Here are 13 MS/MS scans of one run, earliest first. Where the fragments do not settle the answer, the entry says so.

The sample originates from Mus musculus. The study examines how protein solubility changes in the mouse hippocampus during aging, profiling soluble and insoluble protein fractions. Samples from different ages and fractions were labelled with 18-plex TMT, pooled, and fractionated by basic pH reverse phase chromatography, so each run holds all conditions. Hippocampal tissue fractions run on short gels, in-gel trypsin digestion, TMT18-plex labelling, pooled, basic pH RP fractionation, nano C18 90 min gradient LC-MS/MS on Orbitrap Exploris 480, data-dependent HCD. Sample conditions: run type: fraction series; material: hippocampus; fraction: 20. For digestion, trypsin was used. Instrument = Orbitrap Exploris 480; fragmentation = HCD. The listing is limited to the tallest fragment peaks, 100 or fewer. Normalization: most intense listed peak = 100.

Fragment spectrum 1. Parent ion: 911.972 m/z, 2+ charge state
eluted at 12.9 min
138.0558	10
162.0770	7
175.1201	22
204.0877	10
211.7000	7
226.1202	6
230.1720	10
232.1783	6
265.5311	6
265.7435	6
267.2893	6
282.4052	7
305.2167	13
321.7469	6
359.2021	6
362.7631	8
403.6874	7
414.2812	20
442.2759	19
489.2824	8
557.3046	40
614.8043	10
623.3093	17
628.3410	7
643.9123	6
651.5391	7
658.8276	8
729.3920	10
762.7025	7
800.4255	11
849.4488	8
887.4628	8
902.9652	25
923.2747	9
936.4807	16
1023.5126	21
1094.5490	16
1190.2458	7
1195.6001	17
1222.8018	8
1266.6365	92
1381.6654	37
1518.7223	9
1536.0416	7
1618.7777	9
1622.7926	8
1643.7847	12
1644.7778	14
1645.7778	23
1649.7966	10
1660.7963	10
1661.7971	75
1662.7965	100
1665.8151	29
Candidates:
1) (tmtpro)-HDATASSSTTAAATAR (0.99)
PTMs: a TMTpro tag on the N-terminus; Neutral mass: 1821.929 Da
Matched peaks:
175.1201 → y1
305.2167 → cleaved tag
414.2812 → a1
442.2759 → b1
489.2824 → y5
557.3046 → b2
623.3093 → b10-H2O++
628.3410 → b3
658.8276 → b11-H2O++
729.3920 → b4
800.4255 → b5
849.4488 → y9
887.4628 → b6
902.9652 → precursor-H2O++
936.4807 → y10
1023.5126 → y11
1094.5490 → y12
1195.6001 → y13
1266.6365 → y14
1381.6654 → y15

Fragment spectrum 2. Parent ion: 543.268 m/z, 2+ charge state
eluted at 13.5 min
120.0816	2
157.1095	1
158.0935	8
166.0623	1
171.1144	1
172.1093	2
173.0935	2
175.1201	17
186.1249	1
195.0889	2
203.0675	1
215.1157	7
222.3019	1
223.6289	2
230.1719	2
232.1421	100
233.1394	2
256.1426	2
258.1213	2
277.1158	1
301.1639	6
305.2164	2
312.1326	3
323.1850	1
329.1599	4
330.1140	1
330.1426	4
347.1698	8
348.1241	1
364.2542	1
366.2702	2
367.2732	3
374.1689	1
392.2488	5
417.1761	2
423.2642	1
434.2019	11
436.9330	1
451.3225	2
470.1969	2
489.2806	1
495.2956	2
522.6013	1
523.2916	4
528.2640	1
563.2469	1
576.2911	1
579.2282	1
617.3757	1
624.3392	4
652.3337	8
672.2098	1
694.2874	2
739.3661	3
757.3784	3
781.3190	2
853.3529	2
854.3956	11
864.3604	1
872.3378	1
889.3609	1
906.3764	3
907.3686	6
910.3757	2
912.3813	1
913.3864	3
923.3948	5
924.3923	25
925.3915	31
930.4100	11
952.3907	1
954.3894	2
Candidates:
1) (tmtpro)-M(ox)AESDGR (0.80)
2) something unlisted (0.20)
Neutral mass: 1084.521 Da
Matched peaks:
157.1095 → y1-H2O
158.0935 → y1-NH3
175.1201 → y1
203.0675 → SD internal
215.1157 → y2-NH3
232.1421 → y2
305.2164 → cleaved tag
329.1599 → y3-H2O
330.1426 → y3-NH3
347.1698 → y3
417.1761 → y4-NH3
434.2019 → y4
495.2956 → a2
523.2916 → b2
563.2469 → y5
624.3392 → a3
652.3337 → b3
739.3661 → b4
854.3956 → b5

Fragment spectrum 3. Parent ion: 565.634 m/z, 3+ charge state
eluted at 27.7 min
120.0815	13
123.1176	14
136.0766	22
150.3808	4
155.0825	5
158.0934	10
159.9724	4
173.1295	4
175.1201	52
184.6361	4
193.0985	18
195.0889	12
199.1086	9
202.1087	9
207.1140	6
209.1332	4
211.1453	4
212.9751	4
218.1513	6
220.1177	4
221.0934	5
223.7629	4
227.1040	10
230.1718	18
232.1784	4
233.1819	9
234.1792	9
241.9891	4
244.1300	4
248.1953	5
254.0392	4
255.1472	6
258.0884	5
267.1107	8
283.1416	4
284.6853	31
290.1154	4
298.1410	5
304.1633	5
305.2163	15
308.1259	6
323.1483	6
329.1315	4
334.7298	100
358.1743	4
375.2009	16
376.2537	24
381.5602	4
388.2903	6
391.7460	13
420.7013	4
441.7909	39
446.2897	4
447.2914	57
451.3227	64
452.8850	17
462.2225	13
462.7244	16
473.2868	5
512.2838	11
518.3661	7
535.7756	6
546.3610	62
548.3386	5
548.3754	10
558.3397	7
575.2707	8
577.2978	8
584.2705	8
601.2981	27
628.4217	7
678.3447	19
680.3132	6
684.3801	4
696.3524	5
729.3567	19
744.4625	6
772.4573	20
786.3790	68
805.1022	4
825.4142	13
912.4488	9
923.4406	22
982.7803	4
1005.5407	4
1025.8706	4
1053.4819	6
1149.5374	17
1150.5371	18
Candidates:
1) (tmtpro)-AAVPEHGGAPEAER (0.99)
PTMs: a TMTpro tag on the N-terminus; Neutral mass: 1693.880 Da
Matched peaks:
158.0934 → y1-NH3
175.1201 → y1
283.1416 → GGAP internal
298.1410 → APE internal
304.1633 → y2
305.2163 → cleaved tag
323.1483 → HGGA internal
358.1743 → y3-NH3
375.2009 → y3
376.2537 → b1
447.2914 → b2
462.2225 → y9++
512.2838 → b8++
518.3661 → a3
546.3610 → b3
575.2707 → y11++
584.2705 → y5-NH3
601.2981 → y5
729.3567 → y7
744.4625 → a5
772.4573 → b5
786.3790 → y8
923.4406 → y9
1005.5407 → b8-H2O
1149.5374 → y11
1150.5371 → y11 M+1

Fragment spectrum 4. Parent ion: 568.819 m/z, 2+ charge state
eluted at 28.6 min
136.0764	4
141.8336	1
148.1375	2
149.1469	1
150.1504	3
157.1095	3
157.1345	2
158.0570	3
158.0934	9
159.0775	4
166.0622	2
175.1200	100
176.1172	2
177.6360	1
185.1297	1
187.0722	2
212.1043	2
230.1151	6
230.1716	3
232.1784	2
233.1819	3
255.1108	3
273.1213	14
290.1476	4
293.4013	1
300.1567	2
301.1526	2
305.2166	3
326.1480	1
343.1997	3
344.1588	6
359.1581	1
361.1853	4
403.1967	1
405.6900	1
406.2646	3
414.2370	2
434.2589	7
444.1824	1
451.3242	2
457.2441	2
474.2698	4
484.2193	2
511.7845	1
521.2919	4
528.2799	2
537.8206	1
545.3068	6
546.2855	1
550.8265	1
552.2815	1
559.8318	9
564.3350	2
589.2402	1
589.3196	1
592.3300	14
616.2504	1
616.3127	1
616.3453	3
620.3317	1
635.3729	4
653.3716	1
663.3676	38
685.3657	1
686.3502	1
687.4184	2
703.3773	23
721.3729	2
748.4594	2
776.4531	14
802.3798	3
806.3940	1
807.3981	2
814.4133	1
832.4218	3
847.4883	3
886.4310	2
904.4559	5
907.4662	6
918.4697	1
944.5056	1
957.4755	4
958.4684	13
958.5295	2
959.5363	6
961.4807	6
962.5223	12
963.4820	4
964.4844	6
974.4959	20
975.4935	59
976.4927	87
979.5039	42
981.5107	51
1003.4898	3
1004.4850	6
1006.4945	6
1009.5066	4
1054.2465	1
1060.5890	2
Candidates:
1) (tmtpro)-ESAALADR (0.99)
PTMs: a TMTpro tag on the N-terminus; Neutral mass: 1135.623 Da
Matched peaks:
157.1095 → y1-H2O
158.0934 → y1-NH3
175.1200 → y1
212.1043 → SAA-H2O internal
230.1151 → SAA internal
273.1213 → y2-NH3
290.1476 → y2
300.1567 → LAD internal
305.2166 → cleaved tag
343.1997 → SAAL internal
344.1588 → y3-NH3
361.1853 → y3
406.2646 → a1
434.2589 → b1
457.2441 → y4-NH3
474.2698 → y4
521.2919 → b2
528.2799 → y5-NH3
545.3068 → y5
564.3350 → a3
592.3300 → b3
616.3453 → y6
635.3729 → a4
663.3676 → b4
685.3657 → y7-H2O
686.3502 → y7-NH3
703.3773 → y7
748.4594 → a5
776.4531 → b5
847.4883 → b6
944.5056 → b7-H2O
962.5223 → b7

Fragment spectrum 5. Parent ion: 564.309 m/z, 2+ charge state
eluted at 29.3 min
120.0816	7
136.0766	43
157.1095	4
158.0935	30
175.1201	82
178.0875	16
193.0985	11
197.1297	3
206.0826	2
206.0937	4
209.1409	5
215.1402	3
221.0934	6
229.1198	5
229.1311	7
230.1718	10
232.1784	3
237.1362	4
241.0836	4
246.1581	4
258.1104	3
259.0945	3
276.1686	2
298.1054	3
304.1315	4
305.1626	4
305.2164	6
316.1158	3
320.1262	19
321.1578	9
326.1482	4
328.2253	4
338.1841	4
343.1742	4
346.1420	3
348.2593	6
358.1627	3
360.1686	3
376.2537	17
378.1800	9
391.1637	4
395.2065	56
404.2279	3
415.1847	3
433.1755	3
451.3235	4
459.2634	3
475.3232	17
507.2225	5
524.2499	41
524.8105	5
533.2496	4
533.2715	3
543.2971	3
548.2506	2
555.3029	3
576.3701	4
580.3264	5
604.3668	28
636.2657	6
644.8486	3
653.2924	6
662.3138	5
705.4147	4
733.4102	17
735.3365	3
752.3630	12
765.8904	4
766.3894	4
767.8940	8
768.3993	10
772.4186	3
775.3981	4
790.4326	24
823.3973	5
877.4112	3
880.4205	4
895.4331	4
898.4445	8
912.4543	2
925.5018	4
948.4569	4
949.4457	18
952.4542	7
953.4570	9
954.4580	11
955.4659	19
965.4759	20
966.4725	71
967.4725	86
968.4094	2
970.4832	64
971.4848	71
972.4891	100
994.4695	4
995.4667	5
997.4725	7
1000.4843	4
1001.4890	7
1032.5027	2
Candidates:
1) (tmtpro)-AVEEGYR (0.99)
PTMs: a TMTpro tag on the N-terminus; Neutral mass: 1126.603 Da
Matched peaks:
136.0766 → immonium Y
157.1095 → y1-H2O
158.0935 → y1-NH3
175.1201 → y1
298.1054 → EEG-H2O internal
305.2164 → cleaved tag
316.1158 → EEG internal
321.1578 → y2-NH3
338.1841 → y2
348.2593 → a1
358.1627 → VEE internal
376.2537 → b1
378.1800 → y3-NH3
395.2065 → y3
415.1847 → VEEG internal
475.3232 → b2
507.2225 → y4-NH3
524.2499 → y4
555.3029 → precursor-H2O++
576.3701 → a3
604.3668 → b3
636.2657 → y5-NH3
653.2924 → y5
705.4147 → a4
733.4102 → b4
735.3365 → y6-NH3
752.3630 → y6
772.4186 → b5-H2O
790.4326 → b5

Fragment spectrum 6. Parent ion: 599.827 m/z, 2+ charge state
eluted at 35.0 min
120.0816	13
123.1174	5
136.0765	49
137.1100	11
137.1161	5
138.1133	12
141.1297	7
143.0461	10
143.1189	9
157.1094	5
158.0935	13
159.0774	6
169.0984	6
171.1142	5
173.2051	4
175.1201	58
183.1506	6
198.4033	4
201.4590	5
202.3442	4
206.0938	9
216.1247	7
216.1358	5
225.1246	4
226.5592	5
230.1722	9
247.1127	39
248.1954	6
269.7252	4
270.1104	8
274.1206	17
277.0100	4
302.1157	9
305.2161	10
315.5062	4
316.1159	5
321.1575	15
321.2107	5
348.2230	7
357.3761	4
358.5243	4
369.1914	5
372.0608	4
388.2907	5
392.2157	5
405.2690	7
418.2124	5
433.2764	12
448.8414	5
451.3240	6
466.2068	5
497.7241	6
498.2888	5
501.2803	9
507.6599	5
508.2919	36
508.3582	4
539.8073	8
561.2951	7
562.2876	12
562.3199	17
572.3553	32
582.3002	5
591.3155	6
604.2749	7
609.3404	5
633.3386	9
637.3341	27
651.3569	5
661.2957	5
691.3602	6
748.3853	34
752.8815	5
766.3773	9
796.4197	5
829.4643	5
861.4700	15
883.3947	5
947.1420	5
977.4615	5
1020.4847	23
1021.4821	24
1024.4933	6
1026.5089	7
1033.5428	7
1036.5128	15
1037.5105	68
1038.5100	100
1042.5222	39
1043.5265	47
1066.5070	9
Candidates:
1) (tmtpro)-QEEGLYR (0.99)
PTMs: a TMTpro tag on the N-terminus; Neutral mass: 1197.639 Da
Matched peaks:
136.0765 → immonium Y
157.1094 → y1-H2O
158.0935 → y1-NH3
175.1201 → y1
305.2161 → cleaved tag
316.1159 → EEG internal
321.1575 → y2-NH3
433.2764 → b1
508.2919 → y4
562.3199 → b2
591.3155 → precursor-NH3++
637.3341 → y5
691.3602 → b3
748.3853 → b4
766.3773 → y6
861.4700 → b5

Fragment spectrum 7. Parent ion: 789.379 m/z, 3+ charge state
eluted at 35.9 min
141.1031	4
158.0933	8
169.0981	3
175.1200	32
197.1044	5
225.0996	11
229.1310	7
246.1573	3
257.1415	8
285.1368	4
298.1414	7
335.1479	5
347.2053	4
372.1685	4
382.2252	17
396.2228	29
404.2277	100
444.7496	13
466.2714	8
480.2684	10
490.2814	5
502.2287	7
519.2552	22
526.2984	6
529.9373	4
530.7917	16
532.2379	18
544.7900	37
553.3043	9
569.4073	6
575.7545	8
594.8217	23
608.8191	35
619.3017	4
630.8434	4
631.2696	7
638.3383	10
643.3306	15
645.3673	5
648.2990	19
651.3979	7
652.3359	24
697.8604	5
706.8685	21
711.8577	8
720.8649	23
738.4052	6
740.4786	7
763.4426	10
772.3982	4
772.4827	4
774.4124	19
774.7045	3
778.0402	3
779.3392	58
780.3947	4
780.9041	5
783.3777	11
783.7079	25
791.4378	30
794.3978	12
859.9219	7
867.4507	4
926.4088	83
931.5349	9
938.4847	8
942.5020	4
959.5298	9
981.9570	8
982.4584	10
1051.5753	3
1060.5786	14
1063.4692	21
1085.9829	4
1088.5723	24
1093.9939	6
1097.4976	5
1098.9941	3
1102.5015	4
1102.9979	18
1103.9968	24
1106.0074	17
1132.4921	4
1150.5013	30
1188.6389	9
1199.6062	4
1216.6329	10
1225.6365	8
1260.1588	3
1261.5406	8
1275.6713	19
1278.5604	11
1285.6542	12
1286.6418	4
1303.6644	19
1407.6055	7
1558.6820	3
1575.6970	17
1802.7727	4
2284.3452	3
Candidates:
1) (tmtpro)-RGSGEPAEQSHFMEDGTAR (0.99)
PTMs: a TMTpro tag on the N-terminus; Neutral mass: 2365.115 Da
Matched peaks:
141.1031 → PA-CO internal
158.0933 → y1-NH3
169.0981 → PA internal
175.1200 → y1
197.1044 → SH-CO internal
225.0996 → SH internal
229.1310 → y2-NH3
246.1573 → y2
257.1415 → HF-CO internal
285.1368 → HF internal
298.1414 → EPA internal
347.2053 → y3
372.1685 → SHF internal
396.2228 → b5++
404.2277 → y4
444.7496 → b6++
480.2684 → b7++
502.2287 → y5-NH3
519.2552 → y5
532.2379 → y9++
544.7900 → b8++
575.7545 → y10++
608.8191 → b9++
631.2696 → y6-NH3
643.3306 → b10-H2O++
645.3673 → b4-NH3
648.2990 → y6
652.3359 → b10++
711.8577 → b11-H2O++
720.8649 → b11++
763.4426 → a5
774.4124 → b5-NH3
779.3392 → y7
783.3777 → precursor-H2O+++
783.7079 → precursor-NH3+++
791.4378 → b5
794.3978 → b12++
859.9219 → b13++
926.4088 → y8
931.5349 → a7
942.5020 → b7-NH3
959.5298 → b7
981.9570 → b15++
982.4584 → b15++ M+1
1060.5786 → a8
1063.4692 → y9
1088.5723 → b8
1132.4921 → y10-H2O
1150.5013 → y10
1188.6389 → a9
1199.6062 → b9-NH3
1216.6329 → b9
1261.5406 → y11-NH3
1275.6713 → a10
1278.5604 → y11
1285.6542 → b10-H2O
1286.6418 → b10-NH3
1303.6644 → b10
1407.6055 → y12
1558.6820 → y14-NH3
1575.6970 → y14

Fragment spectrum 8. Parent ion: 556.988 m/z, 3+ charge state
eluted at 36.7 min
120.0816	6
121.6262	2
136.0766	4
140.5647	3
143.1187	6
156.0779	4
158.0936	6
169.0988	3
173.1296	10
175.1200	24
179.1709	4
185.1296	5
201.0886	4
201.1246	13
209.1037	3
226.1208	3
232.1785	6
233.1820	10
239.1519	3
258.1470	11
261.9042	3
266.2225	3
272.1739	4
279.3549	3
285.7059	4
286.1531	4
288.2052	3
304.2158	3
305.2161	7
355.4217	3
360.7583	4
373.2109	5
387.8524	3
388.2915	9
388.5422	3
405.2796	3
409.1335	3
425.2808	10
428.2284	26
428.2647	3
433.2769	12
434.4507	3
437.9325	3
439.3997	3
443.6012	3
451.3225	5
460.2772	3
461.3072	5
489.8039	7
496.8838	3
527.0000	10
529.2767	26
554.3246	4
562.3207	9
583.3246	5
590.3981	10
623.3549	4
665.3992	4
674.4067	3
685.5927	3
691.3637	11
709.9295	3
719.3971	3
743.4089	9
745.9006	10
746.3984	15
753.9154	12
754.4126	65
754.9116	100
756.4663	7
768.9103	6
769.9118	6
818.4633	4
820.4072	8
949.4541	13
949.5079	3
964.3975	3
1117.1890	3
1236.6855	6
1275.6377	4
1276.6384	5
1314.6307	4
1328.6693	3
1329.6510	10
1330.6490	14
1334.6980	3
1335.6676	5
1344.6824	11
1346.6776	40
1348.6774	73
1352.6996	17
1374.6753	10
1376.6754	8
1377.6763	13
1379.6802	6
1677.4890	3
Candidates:
1) (tmtpro)-QEEEEIK(tmtpro)R (0.90)
PTMs: a TMTpro tag on the N-terminus and a TMTpro tag on K7; Neutral mass: 1667.942 Da
Matched peaks:
158.0936 → y1-NH3
175.1200 → y1
304.2158 → y2++
305.2161 → cleaved tag
360.7583 → y3++
405.2796 → a1
425.2808 → y4++
433.2769 → b1
489.8039 → y5++
554.3246 → y6++
562.3207 → b2
590.3981 → y2-NH3
691.3637 → b3
820.4072 → b4
949.4541 → b5
1236.6855 → y7

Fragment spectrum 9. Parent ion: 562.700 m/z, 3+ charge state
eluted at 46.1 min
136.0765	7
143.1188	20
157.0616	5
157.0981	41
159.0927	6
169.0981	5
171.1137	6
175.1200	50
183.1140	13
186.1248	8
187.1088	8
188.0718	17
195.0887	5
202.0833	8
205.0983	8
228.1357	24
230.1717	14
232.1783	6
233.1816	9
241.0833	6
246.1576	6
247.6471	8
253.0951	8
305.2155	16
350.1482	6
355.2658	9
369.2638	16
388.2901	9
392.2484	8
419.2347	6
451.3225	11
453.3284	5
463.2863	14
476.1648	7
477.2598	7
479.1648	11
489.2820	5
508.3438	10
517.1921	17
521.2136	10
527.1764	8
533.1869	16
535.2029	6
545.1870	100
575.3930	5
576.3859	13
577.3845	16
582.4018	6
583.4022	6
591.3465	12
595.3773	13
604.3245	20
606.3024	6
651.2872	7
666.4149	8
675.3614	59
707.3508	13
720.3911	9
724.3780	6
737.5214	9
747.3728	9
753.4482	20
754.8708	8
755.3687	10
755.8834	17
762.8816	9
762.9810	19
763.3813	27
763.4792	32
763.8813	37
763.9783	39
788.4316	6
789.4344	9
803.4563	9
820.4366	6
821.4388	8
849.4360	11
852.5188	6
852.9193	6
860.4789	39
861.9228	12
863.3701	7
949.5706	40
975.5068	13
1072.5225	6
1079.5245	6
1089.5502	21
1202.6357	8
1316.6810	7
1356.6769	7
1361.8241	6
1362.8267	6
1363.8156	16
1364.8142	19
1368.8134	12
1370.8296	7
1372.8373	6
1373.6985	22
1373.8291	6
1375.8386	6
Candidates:
1) (tmtpro)-K(tmtpro)PVSASGK(tmtpro) (0.90)
PTMs: a TMTpro tag on the N-terminus, a TMTpro tag on K1 and a TMTpro tag on K8; Neutral mass: 1685.078 Da
Matched peaks:
305.2155 → cleaved tag
369.2638 → b1++
451.3225 → y1
508.3438 → y2
595.3773 → y3
666.4149 → y4
737.5214 → b1
753.4482 → y5
852.5188 → y6
949.5706 → y7
Probably co-isolated: (tmtpro)-SAQEEITEYRR (3+), giving y1 175.1200, b2 463.2863, b3 591.3465, b4 720.3911, y5 724.3780, b5 849.4360

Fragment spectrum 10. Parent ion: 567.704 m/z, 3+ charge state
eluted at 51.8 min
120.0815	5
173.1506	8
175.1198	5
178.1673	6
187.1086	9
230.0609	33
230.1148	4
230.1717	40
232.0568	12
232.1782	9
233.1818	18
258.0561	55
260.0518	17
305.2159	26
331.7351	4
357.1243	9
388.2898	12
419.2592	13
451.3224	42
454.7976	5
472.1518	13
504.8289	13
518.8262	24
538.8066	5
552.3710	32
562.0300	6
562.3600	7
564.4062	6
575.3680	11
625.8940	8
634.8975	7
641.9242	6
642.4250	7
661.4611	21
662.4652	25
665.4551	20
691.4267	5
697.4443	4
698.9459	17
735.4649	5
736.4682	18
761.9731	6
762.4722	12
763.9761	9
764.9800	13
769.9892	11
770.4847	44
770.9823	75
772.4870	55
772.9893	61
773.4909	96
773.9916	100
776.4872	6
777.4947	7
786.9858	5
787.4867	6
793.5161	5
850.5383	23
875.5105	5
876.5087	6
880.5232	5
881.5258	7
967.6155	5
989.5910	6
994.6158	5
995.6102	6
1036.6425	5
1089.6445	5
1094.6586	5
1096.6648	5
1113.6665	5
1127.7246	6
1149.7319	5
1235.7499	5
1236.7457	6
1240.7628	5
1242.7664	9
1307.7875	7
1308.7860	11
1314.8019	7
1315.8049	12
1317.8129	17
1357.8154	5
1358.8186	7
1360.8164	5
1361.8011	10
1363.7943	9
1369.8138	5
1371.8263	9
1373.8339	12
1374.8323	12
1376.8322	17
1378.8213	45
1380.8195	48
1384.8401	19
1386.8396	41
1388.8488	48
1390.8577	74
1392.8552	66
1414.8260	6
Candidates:
1) (tmtpro)-NK(tmtpro)GQLTK(tmtpro) (0.90)
PTMs: a TMTpro tag on the N-terminus, a TMTpro tag on K2 and a TMTpro tag on K7; Neutral mass: 1700.090 Da
Matched peaks:
305.2159 → cleaved tag
419.2592 → b1
451.3224 → y1
454.7976 → b3++
518.8262 → b4++
552.3710 → y2
562.0300 → precursor-NH3+++
562.3600 → precursor-NH3+++ M+1
575.3680 → b5++
625.8940 → b6++
641.9242 → y6++
642.4250 → y6++ M+1
665.4551 → y3
776.4872 → y4-NH3
793.5161 → y4
850.5383 → y5
1036.6425 → b4
1149.7319 → b5

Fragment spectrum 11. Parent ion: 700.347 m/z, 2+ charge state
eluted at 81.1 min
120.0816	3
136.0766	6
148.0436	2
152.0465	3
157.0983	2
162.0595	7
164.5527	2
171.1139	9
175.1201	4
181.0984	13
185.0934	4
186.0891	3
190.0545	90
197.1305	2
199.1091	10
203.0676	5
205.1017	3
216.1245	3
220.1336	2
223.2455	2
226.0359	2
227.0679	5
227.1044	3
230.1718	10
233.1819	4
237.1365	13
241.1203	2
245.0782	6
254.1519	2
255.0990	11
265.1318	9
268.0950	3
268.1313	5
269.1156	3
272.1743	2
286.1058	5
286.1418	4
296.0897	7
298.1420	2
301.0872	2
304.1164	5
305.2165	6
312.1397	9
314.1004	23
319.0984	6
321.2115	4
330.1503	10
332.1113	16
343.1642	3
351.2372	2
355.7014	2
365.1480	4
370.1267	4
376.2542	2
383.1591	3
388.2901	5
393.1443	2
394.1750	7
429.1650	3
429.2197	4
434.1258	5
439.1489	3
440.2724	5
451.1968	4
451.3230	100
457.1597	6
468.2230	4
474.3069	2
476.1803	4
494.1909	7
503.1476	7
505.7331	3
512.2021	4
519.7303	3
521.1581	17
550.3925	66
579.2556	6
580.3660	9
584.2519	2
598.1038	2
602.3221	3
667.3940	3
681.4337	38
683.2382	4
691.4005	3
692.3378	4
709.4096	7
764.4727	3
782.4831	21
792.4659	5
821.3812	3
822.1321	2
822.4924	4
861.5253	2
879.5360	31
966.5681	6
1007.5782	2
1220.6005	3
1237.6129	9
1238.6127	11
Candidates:
1) (ac)-M(ox)EDSPTMVK(tmtpro) (0.99)
PTMs: acetylation on the N-terminus, oxidation on M1 and a TMTpro tag on K9; Neutral mass: 1398.679 Da
Matched peaks:
157.0983 → SP-CO internal
162.0595 → a1
171.1139 → PT-CO internal
181.0984 → PT-H2O internal
185.0934 → SP internal
190.0545 → b1
199.1091 → PT internal
203.0676 → DS internal
227.0679 → ED-H2O internal
245.0782 → ED internal
255.0990 → b2-CH4SO
268.1313 → SPT-H2O internal
286.1418 → SPT internal
301.0872 → b2-H2O
305.2165 → cleaved tag
312.1397 → PTM-H2O internal
314.1004 → EDS-H2O internal
319.0984 → b2
330.1503 → PTM internal
332.1113 → EDS internal
370.1267 → b3-CH4SO
429.1650 → EDSP internal
429.2197 → PTMV internal
434.1258 → b3
440.2724 → y5++
451.3230 → y1
457.1597 → b4-CH4SO
503.1476 → b4-H2O
521.1581 → b4
550.3925 → y2
681.4337 → y3
764.4727 → y4-H2O
782.4831 → y4
861.5253 → y5-H2O
879.5360 → y5
966.5681 → y6

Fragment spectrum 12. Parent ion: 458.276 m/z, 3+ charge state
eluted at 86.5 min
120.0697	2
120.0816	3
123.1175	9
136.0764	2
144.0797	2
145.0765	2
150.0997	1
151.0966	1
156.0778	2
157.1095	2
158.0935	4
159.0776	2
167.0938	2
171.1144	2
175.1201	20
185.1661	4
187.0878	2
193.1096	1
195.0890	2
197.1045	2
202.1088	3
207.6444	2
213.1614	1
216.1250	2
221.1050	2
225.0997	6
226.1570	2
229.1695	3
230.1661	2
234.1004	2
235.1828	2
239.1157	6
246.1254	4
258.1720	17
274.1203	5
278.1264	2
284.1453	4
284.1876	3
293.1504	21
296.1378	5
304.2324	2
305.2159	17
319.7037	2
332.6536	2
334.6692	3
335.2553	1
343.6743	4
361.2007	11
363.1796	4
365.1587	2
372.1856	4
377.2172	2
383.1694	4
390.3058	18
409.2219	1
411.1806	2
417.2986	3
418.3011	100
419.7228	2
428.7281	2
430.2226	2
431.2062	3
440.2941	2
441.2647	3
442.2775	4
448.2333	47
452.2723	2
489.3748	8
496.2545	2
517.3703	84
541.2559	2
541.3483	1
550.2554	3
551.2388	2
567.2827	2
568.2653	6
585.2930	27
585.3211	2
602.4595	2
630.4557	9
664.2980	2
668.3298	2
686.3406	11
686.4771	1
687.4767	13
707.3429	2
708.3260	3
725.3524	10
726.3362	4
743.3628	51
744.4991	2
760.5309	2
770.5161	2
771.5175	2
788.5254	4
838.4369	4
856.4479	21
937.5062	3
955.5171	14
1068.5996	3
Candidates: unassigned
Neutral mass: 1371.806 Da

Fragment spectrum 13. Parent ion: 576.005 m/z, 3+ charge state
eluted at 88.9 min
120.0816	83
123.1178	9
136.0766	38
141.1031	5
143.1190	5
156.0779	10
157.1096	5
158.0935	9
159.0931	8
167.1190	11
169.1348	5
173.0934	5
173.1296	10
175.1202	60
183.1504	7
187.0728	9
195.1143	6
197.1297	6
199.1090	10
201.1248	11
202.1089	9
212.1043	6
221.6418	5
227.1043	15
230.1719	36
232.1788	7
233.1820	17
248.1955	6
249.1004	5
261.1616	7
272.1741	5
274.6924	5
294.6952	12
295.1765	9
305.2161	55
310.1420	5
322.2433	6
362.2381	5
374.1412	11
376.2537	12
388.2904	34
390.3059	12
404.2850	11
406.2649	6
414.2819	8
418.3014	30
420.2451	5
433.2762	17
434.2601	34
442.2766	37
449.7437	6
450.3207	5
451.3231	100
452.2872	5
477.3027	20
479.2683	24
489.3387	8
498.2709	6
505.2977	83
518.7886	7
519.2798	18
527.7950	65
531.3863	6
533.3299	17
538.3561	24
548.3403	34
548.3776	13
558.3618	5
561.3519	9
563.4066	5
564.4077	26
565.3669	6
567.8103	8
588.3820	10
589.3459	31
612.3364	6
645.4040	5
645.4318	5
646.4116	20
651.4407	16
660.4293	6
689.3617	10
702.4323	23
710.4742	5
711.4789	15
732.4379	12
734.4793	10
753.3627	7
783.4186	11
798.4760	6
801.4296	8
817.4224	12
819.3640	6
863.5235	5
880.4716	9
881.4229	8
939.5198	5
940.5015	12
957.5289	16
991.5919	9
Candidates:
1) (tmtpro)-HFLPEM(ox)LSK(tmtpro) (0.75)
2) something unlisted (0.25)
Neutral mass: 1724.993 Da
Matched peaks:
120.0816 → immonium F
221.6418 → b1++
295.1765 → b2++
305.2161 → cleaved tag
374.1412 → PEM(ox) internal
414.2819 → a1
442.2766 → b1
451.3231 → y1
538.3561 → y2
561.3519 → a2
589.3459 → b2
651.4407 → y3
702.4323 → b3
734.4793 → y4-CH4SO
798.4760 → y4
863.5235 → y5-CH4SO